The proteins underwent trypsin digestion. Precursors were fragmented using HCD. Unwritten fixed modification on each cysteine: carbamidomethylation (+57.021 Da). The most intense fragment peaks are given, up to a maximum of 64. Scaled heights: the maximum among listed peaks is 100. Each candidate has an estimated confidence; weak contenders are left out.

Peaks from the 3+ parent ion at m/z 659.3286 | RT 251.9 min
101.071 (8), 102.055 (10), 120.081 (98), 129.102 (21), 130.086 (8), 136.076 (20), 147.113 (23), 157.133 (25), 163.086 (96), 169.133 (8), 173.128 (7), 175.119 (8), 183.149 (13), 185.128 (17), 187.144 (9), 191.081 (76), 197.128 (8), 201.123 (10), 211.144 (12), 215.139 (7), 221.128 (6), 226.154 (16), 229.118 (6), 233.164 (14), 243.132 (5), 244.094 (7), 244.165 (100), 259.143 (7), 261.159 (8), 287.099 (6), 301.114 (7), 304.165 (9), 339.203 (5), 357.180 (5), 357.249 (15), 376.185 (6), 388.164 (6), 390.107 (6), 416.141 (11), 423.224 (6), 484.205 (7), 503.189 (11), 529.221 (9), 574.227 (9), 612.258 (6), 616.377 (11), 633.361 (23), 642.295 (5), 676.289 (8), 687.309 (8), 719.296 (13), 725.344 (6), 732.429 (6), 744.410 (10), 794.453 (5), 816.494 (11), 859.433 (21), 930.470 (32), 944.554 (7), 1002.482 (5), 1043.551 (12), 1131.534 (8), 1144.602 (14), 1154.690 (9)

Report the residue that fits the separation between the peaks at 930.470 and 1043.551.
The difference is 113.081, which corresponds to leucine or isoleucine (L/I), residue mass 113.084.

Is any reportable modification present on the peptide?
Yes, the peptide is modified: carbamylation on the N-terminus.

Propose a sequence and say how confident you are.
(+43.01)-FLDGNELTLADCNLLPK
Confidence: firm, 99%

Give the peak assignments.
  147.113 y_1
  244.165 y_2
  357.249 y_3
  744.410 y_6
  859.433 y_7
  930.470 y_8
  1043.551 y_9
  1144.602 y_10
  191.081 b_1
  304.165 b_2
  719.296 b_6
  129.102 y_1-H2O
  130.086 y_1-NH3
  226.154 y_2-H2O
  163.086 a_1
  157.133 int LA-CO
  183.149 int LP-CO
  185.128 int LA
  187.144 int LT-CO
  197.128 int LT-H2O
  201.123 int LD-CO
  211.144 int LP
  215.139 int LT
  229.118 int LD
  243.132 int EL
  244.094 int NE
  287.099 int DGN
  301.114 int GNE
  388.164 int CNL
  390.107 int DCN
  416.141 int DGNE
  503.189 int DCNL
  102.055 imm(E)
  120.081 imm(F)

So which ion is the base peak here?
The identity of the m/z 244.165 peak is y_2: the last 2 residues (PK), charge 1+.